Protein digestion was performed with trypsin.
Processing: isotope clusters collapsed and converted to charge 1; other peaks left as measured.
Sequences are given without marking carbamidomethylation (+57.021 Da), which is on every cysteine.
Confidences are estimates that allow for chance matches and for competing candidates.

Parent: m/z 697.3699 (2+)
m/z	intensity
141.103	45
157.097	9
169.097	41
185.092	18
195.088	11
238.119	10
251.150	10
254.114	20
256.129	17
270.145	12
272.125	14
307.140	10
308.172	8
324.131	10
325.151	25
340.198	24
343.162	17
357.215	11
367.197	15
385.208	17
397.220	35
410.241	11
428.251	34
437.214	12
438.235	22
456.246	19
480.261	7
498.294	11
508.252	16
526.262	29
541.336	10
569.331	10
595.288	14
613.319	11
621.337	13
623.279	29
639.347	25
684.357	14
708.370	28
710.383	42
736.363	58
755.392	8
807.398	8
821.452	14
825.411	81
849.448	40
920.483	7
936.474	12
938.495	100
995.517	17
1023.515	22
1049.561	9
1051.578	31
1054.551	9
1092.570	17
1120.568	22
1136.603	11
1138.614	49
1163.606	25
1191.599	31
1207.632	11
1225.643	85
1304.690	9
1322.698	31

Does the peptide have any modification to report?
No, none.

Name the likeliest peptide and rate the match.
1) APSSLLDALEGHLA (99%)

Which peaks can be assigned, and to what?
a2 (141.103), PS-CO internal (157.097), b2 (169.097), PS internal (185.092), GH internal (195.088), b3-H2O (238.119), HL internal (251.150), PSS-H2O internal (254.114), b3 (256.129), PSS internal (272.125), GHL internal (308.172), EGH internal (324.131), b4-H2O (325.151), y3 (340.198), b4 (343.162), PSSL internal (385.208), y4 (397.220), a5 (428.251), LEGH internal (437.214), b5-H2O (438.235), b5 (456.246), PSSLL internal (498.294), y5-H2O (508.252), y5 (526.262), a6 (541.336), b6 (569.331), y12++ (613.319), y6-H2O (621.337), y6 (639.347), b7 (684.357), y7 (710.383), b8 (755.392), y8-H2O (807.398), y8 (825.411), y9-H2O (920.483), y9 (938.495), y10 (1051.578), b11 (1054.551), y11 (1138.614), a12 (1163.606), b12 (1191.599), y12-H2O (1207.632), y12 (1225.643), b13 (1304.690), y13 (1322.698)

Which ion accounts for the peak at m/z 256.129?
m/z: 256.129 | Ion: b3 | Description: the first 3 residues (APS), charge 1+

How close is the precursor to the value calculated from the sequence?
The calculated m/z comes out at 697.3697, for an error of +0.3 ppm.